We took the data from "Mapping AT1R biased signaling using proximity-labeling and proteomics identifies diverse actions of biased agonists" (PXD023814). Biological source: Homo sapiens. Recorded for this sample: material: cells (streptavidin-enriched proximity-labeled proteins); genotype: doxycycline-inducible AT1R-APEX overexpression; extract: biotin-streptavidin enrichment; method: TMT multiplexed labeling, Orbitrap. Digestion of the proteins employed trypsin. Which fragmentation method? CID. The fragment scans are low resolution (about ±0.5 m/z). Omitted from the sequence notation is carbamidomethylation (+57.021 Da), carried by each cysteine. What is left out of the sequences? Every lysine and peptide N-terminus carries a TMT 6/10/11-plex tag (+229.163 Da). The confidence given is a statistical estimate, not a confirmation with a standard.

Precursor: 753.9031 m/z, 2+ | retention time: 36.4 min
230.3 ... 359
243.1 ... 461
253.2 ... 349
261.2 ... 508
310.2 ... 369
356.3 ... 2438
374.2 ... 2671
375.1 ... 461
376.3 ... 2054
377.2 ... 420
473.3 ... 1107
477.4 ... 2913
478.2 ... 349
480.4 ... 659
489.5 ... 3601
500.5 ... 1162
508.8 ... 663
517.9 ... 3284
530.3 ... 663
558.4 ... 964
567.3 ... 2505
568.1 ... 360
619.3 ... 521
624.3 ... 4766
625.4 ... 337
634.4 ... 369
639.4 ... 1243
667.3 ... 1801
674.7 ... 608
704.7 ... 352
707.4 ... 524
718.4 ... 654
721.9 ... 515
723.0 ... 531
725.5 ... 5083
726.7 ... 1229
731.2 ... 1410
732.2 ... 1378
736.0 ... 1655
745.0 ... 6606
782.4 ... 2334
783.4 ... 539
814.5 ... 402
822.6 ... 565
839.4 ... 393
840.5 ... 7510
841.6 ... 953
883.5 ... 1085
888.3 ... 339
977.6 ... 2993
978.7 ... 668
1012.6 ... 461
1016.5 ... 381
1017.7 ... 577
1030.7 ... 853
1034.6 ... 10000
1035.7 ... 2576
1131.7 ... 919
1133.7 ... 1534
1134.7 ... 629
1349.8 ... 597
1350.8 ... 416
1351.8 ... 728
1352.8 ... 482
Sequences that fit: {"M(+15.99)LEYGEYK": "very high, 98%"}
Formula: C63[13C]8H109N11[15N]2O20S
Mass error: +5.0 ppm
Cleavages seen: 5 of 7
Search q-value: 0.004
Source protein: MAGUK p55 subfamily member 4 (MPP4, Q96JB8)
Precursor neutral mass: 1505.792 Da
Stretches of unproven order: M1-L2, E6-Y7
Peaks accounted for:
745.0 → prec-H2O 2+
725.5 → y4
782.4 → b4
376.3 → y1
500.5 → y6-H2O 2+
473.3 → b2-NH3
1131.7 → b7
1017.7 → y6
783.4 → b4 13C
707.4 → y4-H2O
619.3 → b3
839.4 → b5